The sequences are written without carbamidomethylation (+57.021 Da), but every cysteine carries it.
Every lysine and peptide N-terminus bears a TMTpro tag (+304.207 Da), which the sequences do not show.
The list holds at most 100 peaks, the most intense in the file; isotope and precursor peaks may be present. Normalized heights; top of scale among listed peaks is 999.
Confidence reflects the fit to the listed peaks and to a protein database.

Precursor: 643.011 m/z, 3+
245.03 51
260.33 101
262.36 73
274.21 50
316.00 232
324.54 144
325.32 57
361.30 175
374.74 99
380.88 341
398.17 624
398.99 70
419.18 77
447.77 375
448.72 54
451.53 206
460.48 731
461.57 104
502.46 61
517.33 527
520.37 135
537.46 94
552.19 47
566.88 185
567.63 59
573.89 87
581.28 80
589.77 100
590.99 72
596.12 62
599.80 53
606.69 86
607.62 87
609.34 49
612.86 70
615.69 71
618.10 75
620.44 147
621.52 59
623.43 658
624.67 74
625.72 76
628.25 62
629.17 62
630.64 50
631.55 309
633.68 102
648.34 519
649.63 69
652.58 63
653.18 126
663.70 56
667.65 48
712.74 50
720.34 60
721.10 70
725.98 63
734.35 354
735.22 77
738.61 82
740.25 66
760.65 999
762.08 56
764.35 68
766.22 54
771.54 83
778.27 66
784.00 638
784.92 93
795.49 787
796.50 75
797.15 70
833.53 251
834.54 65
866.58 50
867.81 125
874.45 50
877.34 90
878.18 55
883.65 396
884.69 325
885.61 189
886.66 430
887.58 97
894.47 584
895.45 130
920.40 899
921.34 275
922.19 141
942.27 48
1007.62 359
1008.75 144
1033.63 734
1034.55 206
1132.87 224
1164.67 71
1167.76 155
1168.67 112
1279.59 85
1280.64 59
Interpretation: NTQFVLCHYVVSR (confidence 99%)
Matched intensity: 61% | Bond coverage: 12 of 12 | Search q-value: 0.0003 | Order not shown by the fragments: none
Marked peaks:
  760.65 y6
  920.40 y7
  795.49 b4
  1033.63 y8
  460.48 y4
  623.43 y5
  784.00 b10²⁺
  894.47 b5
  517.33 y8²⁺
  648.34 b3
  1007.62 b6
  734.35 b9²⁺
  380.88 y6²⁺
  921.34 y7 iso1
  833.53 b11²⁺
  1132.87 y9
  1034.55 y8 iso1
  566.88 y9²⁺
  361.30 y3
  1167.76 b7
  620.44 a3
  1008.75 b6 iso1
  520.37 b2
  895.45 b5 iso1
  653.18 b8²⁺
  1168.67 b7 iso1
  461.57 y4 iso1
  877.34 b12²⁺
  1279.59 y10
  419.18 b1
  796.50 b4 iso1
  262.36 y2
  502.46 b2-H2O
  1280.64 y10 iso1

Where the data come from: In terms of species, the sample is from Mus musculus. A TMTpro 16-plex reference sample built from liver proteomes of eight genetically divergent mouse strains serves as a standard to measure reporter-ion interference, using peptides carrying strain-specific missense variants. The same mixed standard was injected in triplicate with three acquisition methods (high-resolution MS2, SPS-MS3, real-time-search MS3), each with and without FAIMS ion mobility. Conditions of this sample: material: liver; mixed channels: liver from 8 mouse strains (129S1/SvImJ, A/J, C57BL/6J, CAST/EiJ, NOD/ShiLtJ, NZO/HlLtJ, PWK/PhJ, WSB/EiJ). Digestion of the proteins employed trypsin. Setup: Orbitrap Eclipse, CID. The fragment scans are low resolution (about ±0.5 m/z).